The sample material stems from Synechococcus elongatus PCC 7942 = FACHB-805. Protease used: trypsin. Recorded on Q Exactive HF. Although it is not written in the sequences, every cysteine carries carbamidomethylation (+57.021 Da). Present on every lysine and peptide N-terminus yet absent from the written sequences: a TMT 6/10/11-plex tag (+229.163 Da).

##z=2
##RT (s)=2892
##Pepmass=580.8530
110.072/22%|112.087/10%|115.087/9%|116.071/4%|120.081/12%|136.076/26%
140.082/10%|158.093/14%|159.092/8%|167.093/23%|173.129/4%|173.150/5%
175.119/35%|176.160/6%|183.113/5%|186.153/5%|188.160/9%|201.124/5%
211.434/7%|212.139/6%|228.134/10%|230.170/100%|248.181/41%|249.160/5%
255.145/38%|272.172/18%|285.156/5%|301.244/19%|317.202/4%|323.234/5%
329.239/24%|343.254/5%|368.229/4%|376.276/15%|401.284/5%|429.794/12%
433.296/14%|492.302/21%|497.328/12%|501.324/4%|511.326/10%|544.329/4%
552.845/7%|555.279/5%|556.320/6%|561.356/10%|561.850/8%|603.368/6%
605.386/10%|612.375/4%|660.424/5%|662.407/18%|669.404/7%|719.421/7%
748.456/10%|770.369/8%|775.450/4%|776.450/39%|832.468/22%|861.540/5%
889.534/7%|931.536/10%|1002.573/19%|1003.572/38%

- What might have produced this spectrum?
  VYIGNLPR [confident, 99%]

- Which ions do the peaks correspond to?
  175.12,y1
272.17,y2
556.32,y5
669.40,y6
832.47,y7
329.24,b1
492.30,b2
605.39,b3
662.41,b4
776.45,b5
889.53,b6
158.09,y1-NH3
255.15,y2-NH3
368.23,y3-NH3
301.24,a1
748.46,a5
861.54,a6
285.16,IGN internal
112.09,immonium R-NH3
136.08,immonium Y
230.17,whole tag

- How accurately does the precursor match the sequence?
  With a calculated m/z of 580.8531, the error comes to -0.2 ppm.

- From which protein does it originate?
  RNA-binding region RNP-1 (Synpcc7942_0790, Q31Q47), residues 5 to 12 (other genes whose proteins hold it: 1).

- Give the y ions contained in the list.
  y1, y2, y5, y6 and y7.